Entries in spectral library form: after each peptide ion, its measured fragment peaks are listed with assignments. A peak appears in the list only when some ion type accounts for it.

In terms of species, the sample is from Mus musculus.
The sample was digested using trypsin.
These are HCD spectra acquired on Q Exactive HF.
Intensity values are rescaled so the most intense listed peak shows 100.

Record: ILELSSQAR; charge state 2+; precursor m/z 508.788
  (158.092 7) "y1-NH3"
  (175.118 47) "y1"
  (199.180 100) "a2"
  (227.174 42) "b2"
  (356.217 14) "b3"
  (461.243 7) "y4"
  (548.277 43) "y5"
  (661.358 41) "y6"
  (772.390 7) "y7-H2O"
  (790.403 96) "y7"
  (903.492 32) "y8"
Probability: 99%

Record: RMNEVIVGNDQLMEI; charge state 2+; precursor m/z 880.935
  (217.136 15) "LM-CO internal"
  (233.094 23) "ME-CO internal"
  (243.133 61) "y2-H2O"
  (244.091 28) "NE internal"
  (245.130 10) "LM internal"
  (261.090 53) "ME internal"
  (287.096 30) "GND internal"
  (374.171 18) "y3-H2O"
  (386.164 21) "VGND internal"
  (415.154 19) "GNDQ internal"
  (531.229 29) "b4"
  (630.296 36) "b5"
  (715.393 31) "a6"
  (743.385 89) "b6"
  (814.457 33) "a7"
  (842.451 100) "b7"
  (899.485 17) "b8"
  (1013.530 27) "b9"
  (1128.548 41) "b10"
  (1256.590 47) "b11"
  (1341.685 24) "y12-H2O"
  (1369.674 20) "b12"
Probability: 99%